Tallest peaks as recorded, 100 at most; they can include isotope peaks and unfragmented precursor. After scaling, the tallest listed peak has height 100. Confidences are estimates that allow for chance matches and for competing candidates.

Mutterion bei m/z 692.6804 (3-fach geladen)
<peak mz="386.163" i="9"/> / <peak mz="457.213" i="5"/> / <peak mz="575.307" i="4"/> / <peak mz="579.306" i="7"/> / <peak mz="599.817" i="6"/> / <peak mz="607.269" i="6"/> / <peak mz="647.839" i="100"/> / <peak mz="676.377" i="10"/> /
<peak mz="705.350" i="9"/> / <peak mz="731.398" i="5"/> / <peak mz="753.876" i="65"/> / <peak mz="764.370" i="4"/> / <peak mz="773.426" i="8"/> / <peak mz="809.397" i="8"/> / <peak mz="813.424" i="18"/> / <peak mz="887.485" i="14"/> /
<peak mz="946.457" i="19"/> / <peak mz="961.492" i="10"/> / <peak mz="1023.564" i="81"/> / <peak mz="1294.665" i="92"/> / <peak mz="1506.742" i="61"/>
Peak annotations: 813.424 (y6), 1023.564 (y8), 1294.665 (y10), 647.839 (y10 2+), 705.350 (y11 2+), 1506.742 (y12), 753.876 (y12 2+), 946.457 (y16 2+), 809.397 (y13-NH3 2+), 764.370 (int PLHTEW)
Leading candidate: AIAEGQPDPC(pam)PLHTEWLK
Probability correct: 40%
Observed mass: 2075.019 Da

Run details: Biological source: Arabidopsis thaliana. Enzymatic digestion was performed using trypsin. The instrument in this experiment was Q Exactive.